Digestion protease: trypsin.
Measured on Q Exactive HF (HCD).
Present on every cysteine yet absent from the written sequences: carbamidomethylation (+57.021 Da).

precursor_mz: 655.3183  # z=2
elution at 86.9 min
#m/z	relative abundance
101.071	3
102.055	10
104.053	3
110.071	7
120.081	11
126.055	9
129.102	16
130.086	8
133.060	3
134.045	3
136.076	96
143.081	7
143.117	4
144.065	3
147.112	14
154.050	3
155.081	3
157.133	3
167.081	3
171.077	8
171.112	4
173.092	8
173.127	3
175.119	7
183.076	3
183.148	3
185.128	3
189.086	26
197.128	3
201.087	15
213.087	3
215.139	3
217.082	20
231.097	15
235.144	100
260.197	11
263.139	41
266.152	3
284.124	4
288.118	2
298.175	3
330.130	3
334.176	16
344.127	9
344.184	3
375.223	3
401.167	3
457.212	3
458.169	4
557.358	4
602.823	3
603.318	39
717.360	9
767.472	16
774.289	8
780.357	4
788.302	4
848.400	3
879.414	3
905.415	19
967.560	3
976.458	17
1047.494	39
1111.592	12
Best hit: YVAAGMNPMDLK (prob. 99%)
Modified residues: none
Molecular formula: C57H92N14O17S2
Intensity explained: 64%
Bond coverage: 9 of 11
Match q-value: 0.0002
Observed mass: 1308.622 Da
Residues the ladder does not order: Y1-V2, P8-M9
Fragment ions: a2+ 235.144, imm(Y) 136.076, b2+ 263.139, y10+ 1047.494, y5+ 603.318, y8+ 905.415, y9+ 976.458, y1-H2O+ 129.102, b3+ 334.176, y1+ 147.112, y2+ 260.197, y6+ 717.360, int PMD 344.127, y1-NH3+ 130.086, int AA 143.081, int VA-CO 143.117, int NPMD 458.169, int VA 171.112, y3+ 375.223, y7+ 848.400, int PMDL 457.212, imm(M) 104.053